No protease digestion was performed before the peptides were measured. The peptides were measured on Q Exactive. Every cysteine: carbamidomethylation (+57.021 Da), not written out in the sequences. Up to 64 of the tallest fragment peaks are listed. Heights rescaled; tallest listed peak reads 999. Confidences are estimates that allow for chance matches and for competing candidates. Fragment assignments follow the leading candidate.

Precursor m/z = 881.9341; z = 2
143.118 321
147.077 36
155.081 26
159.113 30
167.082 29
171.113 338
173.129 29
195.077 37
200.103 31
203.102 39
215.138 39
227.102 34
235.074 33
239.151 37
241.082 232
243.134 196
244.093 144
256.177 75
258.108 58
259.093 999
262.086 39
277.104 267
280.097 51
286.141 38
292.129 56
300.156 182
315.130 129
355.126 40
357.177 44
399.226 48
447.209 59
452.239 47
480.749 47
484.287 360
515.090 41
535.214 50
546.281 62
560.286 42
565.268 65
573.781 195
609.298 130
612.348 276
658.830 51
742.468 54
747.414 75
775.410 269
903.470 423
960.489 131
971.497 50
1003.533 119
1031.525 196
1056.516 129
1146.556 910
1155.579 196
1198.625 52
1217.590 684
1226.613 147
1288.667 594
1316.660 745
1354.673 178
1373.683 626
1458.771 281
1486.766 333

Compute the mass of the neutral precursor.
Take the m/z, subtract 1.00728, multiply what remains by 2, and you get 1761.854 Da.

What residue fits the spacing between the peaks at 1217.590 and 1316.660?
Measured gap 99.070 versus residue mass 99.068: a match to valine (V).

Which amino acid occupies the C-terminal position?
Glutamate, E.

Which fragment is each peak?
y(2) +EE = 277.104, y(4) +GL = 447.209, y(5) +V = 546.281, b(2) +VR = 256.177, b(4) +ID = 484.287, b(5) +Q = 612.348, b(6) +Y = 775.410, b(7) +Q = 903.470, b(8) +G = 960.489, b(8)²⁺ = 480.749, b(9) +A = 1031.525, b(10) +D = 1146.556, b(10)²⁺ = 573.781, b(11) +A = 1217.590, b(11)²⁺ = 609.298, b(12) +V = 1316.660, b(12)²⁺ = 658.830, b(13) +G = 1373.683, b(14) +L = 1486.766, y(2)-H2O = 259.093, b(2)-NH3 = 239.151, b(10)-NH3²⁺ = 565.268, a(6) = 747.414, a(9) = 1003.533, a(12) = 1288.667, a(14) = 1458.771, int(AV-CO) = 143.118, int(AV) = 171.113, int(LE-CO) = 215.138, int(LE) = 243.134, int(DQ) = 244.093, int(ADA) = 258.108, int(DAV) = 286.141, int(QY) = 292.129, int(GLE) = 300.156, int(GADA) = 315.130, int(IDQ) = 357.177, int(VGLE) = 399.226, int(DQYQ) = 535.214

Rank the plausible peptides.
1. VRIDQYQGADAVGLEE, probability 99%

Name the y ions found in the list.
y2, y4 and y5.

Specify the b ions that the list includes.
b2, b4, b5, b6, b7, b8, b9, b10, b11, b12, b13 and b14.

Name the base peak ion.
The annotation at m/z 259.093 is y(2)-H2O, which stands for the last 2 residues (EE), charge 1+ after loss of water.